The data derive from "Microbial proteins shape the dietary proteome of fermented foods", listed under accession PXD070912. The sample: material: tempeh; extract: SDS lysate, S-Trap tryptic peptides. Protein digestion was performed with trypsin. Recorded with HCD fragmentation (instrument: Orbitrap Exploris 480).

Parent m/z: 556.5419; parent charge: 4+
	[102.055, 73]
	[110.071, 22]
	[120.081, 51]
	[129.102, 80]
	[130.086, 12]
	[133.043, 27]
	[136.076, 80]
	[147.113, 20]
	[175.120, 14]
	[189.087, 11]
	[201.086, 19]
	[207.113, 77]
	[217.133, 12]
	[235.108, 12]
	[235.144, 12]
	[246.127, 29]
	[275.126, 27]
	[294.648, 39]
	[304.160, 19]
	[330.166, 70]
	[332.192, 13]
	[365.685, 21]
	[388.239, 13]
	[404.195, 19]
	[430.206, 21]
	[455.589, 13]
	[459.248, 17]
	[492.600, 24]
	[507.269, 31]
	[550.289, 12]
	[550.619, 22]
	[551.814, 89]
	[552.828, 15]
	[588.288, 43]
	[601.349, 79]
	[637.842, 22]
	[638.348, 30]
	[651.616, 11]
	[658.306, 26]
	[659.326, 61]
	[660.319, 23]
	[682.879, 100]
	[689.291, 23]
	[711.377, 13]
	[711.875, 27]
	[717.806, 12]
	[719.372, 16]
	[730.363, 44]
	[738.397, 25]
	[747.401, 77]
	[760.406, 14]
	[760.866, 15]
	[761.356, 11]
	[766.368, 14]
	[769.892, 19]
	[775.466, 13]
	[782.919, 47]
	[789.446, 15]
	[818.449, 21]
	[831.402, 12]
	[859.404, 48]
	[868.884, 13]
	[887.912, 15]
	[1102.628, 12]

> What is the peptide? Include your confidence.
HHLAEAAEYVGQKTKEVGQK
Probability: 99%

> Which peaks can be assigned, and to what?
[(102.06, "immonium E"), (110.07, "immonium H"), (129.10, "y1-18"), (130.09, "y1-17"), (136.08, "immonium Y"), (147.11, "y1"), (201.09, "internal AE"), (275.13, "b2"), (294.65, "b5^2"), (330.17, "b6^2"), (332.19, "y3"), (365.69, "b7^2"), (430.21, "b8^2"), (455.59, "y12^3"), (459.25, "b4"), (551.81, "y10^2"), (588.29, "b5"), (601.35, "y11^2"), (659.33, "b6"), (682.88, "y12^2"), (730.36, "b7"), (738.40, "y13-18^2"), (747.40, "y13^2"), (782.92, "y14^2"), (789.45, "y7"), (859.40, "b8"), (1102.63, "y10")]

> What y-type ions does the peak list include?
y1, y3, y7, y10, y11, y12, y13 and y14.

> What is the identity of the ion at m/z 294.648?
The ion observed at m/z 294.648 is b5^2. It represents the first 5 residues (HHLAE), charge 2+.

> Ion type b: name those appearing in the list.
b2, b4, b5, b6, b7 and b8.

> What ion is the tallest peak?
The identity of the m/z 682.879 peak is y12^2: the last 12 residues (YVGQKTKEVGQK), charge 2+.